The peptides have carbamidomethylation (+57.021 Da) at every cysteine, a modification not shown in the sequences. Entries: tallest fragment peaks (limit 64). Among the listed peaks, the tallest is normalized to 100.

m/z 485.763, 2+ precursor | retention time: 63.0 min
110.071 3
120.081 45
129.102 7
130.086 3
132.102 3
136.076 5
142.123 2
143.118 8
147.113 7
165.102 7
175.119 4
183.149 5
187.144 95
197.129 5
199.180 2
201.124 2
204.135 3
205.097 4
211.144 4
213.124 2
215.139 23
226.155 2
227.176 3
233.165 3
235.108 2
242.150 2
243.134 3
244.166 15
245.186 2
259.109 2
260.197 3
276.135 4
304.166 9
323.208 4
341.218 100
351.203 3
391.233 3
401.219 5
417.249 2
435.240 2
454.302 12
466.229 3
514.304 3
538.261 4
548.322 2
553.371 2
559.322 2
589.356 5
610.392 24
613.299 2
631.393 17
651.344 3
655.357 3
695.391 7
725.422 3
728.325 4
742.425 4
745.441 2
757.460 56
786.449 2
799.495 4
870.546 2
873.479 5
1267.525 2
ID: FQFILM[Oxidation]R (confidence 90%)
Formula: C46H71N11O10S
Monoisotopic mass: 969.5106 Da
Matched intensity: 14%
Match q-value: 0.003
Observed mass: 969.511 Da
Order not shown by the fragments: F1-Q2, L5-M6
Assigned peaks: 175.119 is y1, 435.240 is y3, 548.322 is y4, 695.391 is y5, 276.135 is b2, 631.393 is y5-CH4SO, 259.109 is b2-NH3, 120.081 is imm(F)

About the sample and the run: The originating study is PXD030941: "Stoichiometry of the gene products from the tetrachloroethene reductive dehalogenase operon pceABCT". Peptides were generated by digestion with trypsin. Acquisition was done on Orbitrap Exploris 480.